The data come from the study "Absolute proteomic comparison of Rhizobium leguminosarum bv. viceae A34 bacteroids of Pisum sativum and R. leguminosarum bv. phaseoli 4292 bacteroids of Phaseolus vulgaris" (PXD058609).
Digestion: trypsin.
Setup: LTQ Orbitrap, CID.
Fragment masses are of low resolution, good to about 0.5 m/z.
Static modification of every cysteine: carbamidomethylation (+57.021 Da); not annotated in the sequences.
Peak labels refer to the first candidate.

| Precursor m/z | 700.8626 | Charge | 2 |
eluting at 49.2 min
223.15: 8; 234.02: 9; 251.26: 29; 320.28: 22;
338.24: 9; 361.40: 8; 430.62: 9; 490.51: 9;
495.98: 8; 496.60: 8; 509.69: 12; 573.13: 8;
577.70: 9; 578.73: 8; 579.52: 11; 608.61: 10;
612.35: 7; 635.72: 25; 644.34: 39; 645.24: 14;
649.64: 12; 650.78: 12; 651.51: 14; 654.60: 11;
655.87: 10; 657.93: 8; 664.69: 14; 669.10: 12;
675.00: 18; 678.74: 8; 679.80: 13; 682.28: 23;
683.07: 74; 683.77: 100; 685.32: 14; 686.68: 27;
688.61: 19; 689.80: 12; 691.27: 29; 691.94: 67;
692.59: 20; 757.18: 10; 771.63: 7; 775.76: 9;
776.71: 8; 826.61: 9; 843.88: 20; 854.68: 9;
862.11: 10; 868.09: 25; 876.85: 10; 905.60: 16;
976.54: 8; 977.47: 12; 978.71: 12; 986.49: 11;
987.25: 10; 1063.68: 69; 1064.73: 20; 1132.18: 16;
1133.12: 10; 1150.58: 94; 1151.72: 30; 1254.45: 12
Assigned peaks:
* 361.40 = y3
* 490.51 = y4
* 905.60 = y7
* 976.54 = y8
* 1063.68 = y9
* 1150.58 = y10
* 644.34 = y11^2+
* 251.26 = b2
* 338.24 = b3
* 496.60 = b5
* 320.28 = b3-H2O
* 579.52 = b6-H2O
* 223.15 = a2
* 691.94 = prec-H2O^2+
* 1064.73 = y9 iso1
* 1151.72 = y10 iso1
Peptide matches:
1) LHSSATWQETLK | 99%
Calculated mass: 1399.7096 Da
Measured neutral mass: 1399.711 Da